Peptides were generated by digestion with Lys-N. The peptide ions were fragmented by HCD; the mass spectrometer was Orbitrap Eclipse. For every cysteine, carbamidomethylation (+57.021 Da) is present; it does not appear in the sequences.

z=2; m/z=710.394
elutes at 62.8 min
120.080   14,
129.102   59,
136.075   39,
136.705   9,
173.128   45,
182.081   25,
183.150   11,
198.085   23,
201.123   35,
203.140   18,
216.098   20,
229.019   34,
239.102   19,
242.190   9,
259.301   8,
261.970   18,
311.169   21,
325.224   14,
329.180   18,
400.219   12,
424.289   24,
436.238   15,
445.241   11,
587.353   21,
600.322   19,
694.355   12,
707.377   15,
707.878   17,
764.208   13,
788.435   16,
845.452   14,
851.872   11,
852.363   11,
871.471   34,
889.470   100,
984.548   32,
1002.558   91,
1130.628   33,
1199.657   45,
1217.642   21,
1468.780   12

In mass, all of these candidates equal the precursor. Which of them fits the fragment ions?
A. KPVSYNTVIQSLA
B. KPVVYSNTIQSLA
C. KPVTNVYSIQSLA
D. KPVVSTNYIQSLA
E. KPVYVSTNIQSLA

B.

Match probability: 99%
Labelled peaks: {"136.08": "imm(Y)", "173.13": "int. SL-CO", "198.09": "int. NT-H2O", "201.12": "int. SL", "203.14": "y2", "216.10": "int. NT", "325.22": "b3", "329.18": "b6-NH3²⁺", "400.22": "y4-H2O", "424.29": "b4", "436.24": "b8-H2O²⁺", "445.24": "b8²⁺", "587.35": "b5", "600.32": "b11-H2O²⁺", "788.44": "b7", "871.47": "b8-H2O", "889.47": "b8", "984.55": "b9-H2O", "1002.56": "b9", "1130.63": "b10", "1199.66": "b11-H2O", "1217.64": "b11"}